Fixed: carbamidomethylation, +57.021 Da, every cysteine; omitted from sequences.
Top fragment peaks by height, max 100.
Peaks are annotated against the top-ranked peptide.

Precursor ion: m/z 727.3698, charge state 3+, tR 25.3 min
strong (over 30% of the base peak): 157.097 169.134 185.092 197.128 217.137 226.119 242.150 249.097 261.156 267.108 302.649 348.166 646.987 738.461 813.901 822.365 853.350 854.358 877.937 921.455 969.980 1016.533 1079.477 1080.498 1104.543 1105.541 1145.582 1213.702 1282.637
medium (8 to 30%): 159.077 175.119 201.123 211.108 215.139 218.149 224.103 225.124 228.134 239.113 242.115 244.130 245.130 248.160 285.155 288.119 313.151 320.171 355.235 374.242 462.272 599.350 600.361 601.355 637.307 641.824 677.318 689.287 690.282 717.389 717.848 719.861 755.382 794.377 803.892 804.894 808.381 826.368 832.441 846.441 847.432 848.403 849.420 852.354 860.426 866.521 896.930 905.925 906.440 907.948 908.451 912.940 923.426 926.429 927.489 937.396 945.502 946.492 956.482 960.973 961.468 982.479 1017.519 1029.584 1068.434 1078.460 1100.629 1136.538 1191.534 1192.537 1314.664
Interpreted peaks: y6 = 717.389, y7 +E = 846.441, y8 +V = 945.502, y9 +A = 1016.533, y10 +E = 1145.582, y11 +H = 1282.637, y11^2 = 641.824, y13^2 +GV = 719.861, y15^2 +ST = 813.901, y16^2 +A = 849.420, y17^2 +G = 877.937, y18^2 +S = 921.455, y19^2 +P = 969.980, y19^3 = 646.987, b3 +AAV = 242.150, y2-18 = 244.130, y8-18 = 927.489, y15-18^2 = 804.894, y18-17^2 = 912.940, y19-18^2 = 960.973, y19-17^2 = 961.468, b12-18 = 1017.519, internal PSG-18 = 224.103, internal PSG = 242.115, internal PSGA = 313.151
Likeliest peptide: AAVPSGASTGVHEAVELRDADK
Probability: 99%
Modifications: none
Calculated mass: 2179.0869 Da
Bond coverage: 12 of 21
Protein match: Enolase (EmuJ_000514200, A0A068Y6F2)
Location: 33-54
Measured neutral mass: 2179.088 Da
Order taken from the database: A1-V3, S8-T9, G10-V11, L17-K22
Likely co-fragmented peptide: IQLAYQPQRPLK [z=2] - b3 = 355.235, y6 = 738.461, y7 = 866.521, y8 = 1029.584, y9 = 1100.629, y10 = 1213.702

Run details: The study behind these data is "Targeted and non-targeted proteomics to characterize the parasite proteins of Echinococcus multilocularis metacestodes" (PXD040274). In terms of species, the sample is from Echinococcus multilocularis. Experimental condition: material: metacestode vesicle tissue; method: nanoLC C18, Q Exactive, data-dependent label-free. Digested with trypsin. Acquired with HCD fragmentation.